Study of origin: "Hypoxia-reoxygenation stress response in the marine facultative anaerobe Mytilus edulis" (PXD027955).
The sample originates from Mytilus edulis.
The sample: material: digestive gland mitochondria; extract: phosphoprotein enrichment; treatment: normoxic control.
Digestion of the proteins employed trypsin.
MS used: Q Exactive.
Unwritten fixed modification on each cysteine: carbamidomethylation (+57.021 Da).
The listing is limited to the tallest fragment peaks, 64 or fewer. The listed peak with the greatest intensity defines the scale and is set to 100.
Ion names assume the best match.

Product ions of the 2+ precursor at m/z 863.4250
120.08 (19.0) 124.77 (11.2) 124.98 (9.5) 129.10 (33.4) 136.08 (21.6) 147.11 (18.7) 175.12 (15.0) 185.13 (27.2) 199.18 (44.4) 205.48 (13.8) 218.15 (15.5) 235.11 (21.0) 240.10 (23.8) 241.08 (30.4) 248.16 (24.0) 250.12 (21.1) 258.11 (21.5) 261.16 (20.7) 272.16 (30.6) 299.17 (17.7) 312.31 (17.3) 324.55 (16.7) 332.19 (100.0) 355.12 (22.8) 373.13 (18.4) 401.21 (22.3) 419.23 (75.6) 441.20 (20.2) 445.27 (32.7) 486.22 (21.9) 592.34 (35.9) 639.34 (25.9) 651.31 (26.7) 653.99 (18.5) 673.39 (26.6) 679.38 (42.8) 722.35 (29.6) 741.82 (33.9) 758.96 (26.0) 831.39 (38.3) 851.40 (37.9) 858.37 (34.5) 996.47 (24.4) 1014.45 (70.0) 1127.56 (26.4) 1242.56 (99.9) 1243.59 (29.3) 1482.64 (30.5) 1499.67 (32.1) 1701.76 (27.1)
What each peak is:
147.11 → y1 +K
248.16 → y2 +T
651.31 → y5 +HEH
722.35 → y6 +A
851.40 → y7 +E
1014.45 → y8 +Y
1127.56 → y9 +I
1242.56 → y10 +D
1499.67 → y12 +QE
129.10 → y1-H2O
996.47 → y8-H2O
1482.64 → y12-NH3
741.82 → y12-NH3++
199.18 → a2
355.12 → internal QED-H2O
373.13 → internal QED
486.22 → internal IQED
136.08 → Imm-Y
Peptide candidates:
* LIQEDIYEAHEHTK: almost certain
Formula: C76H116N20O26; Backbone bonds with an ion: 9 of 13; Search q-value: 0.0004; Source protein: Tyrosine-protein kinase (MEDL_53516, A0A8S3U615); Residues: 382-395; Protein's organism: Mytilus edulis; Observed mass: 1724.835 Da; Residues whose order the peaks leave open: Q3-E4, H10-H12